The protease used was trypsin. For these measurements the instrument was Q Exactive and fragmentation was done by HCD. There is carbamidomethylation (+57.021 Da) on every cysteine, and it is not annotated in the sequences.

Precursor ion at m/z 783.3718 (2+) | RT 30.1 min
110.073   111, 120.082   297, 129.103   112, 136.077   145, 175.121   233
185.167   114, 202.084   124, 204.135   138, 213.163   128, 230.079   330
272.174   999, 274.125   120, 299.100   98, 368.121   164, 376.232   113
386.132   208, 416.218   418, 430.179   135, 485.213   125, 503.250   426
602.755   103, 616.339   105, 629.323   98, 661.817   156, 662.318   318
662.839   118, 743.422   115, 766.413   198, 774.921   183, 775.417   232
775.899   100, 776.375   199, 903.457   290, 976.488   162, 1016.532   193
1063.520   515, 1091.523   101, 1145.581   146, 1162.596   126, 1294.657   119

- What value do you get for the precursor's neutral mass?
  It is 1564.729 Da, since (m/z − 1.00728) × 2 gives that value.

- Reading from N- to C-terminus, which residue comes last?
  K, lysine.

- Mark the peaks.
  y1-H2O 129.103 | a2 202.084 | y2 204.135 | b2 230.079 | b3-H2O 299.100 | b4-H2O 386.132 | y4 416.218 | y5 503.250 | y6 616.339 | y7 776.375 | y9 976.488 | y10 1063.520 | y11 1162.596

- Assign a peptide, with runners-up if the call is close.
  DNSSVSSLCISPDGK (99%)

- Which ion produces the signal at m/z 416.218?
  The m/z 416.218 peak is y4, meaning the last 4 residues (PDGK), charge 1+.

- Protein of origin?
  WD repeat-containing protein 43 (WDR43, Q15061), residues 167 to 181.

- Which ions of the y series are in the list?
  y2, y4, y5, y6, y7, y9, y10 and y11.